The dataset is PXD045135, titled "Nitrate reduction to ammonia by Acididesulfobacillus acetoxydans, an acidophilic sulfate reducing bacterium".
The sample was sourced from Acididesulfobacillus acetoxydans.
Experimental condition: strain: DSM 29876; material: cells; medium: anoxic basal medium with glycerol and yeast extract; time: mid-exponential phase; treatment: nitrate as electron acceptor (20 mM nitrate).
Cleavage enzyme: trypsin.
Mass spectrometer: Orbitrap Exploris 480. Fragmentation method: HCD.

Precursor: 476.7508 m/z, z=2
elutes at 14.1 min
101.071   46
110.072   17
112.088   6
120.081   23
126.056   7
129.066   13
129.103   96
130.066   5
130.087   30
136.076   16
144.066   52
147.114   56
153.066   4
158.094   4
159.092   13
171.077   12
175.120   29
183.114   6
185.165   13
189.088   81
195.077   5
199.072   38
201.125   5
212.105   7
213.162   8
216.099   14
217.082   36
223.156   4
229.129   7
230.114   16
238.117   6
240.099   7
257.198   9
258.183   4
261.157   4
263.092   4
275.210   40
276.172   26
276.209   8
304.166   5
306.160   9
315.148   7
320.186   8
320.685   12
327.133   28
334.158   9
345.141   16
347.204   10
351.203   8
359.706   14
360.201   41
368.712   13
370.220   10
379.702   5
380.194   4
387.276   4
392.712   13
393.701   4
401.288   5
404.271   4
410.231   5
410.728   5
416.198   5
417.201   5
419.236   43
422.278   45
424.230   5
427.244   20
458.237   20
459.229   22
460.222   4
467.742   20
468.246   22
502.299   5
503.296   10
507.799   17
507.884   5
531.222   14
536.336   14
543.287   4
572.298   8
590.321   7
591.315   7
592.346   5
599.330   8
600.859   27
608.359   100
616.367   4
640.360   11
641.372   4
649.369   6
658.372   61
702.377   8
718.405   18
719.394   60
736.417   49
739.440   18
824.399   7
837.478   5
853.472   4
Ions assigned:
- 101.071: imm Q
- 120.081: imm F
- 129.103: y1-H2O
- 130.087: y1-NH3
- 147.114: y1
- 159.092: imm W
- 189.088: a2
- 199.072: b2-H2O
- 212.105: internal TQ-H2O
- 217.082: b2
- 230.114: internal TQ
- 257.198: y2-H2O
- 258.183: y2-NH3
- 275.210: y2
- 276.172: internal FK
- 306.160: internal WF-CO
- 315.148: internal QW
- 327.133: b3-H2O
- 334.158: internal WF
- 345.141: b3
- 360.201: y5-NH3^2+
- 368.712: y5^2+
- 404.271: y3-H2O
- 410.231: y6-H2O^2+
- 410.728: y6-NH3^2+
- 419.236: y6^2+
- 422.278: y3
- 467.742: parent-H2O^2+
- 468.246: parent-H2O^2+ 13C
- 531.222: b4
- 608.359: y4
- 719.394: y5-NH3
- 736.417: y5
ID: DTQWFKK
Estimated confidence: 99%
Could also be: none
Modified residues: none
Calculated monoisotopic mass: 951.4814 Da
Precursor mass error: +5.9 ppm
Matched intensity: 59%
Bonds covered: 6 of 6
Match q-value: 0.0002
Organism: Acididesulfobacillus acetoxydans
Measured neutral mass: 951.487 Da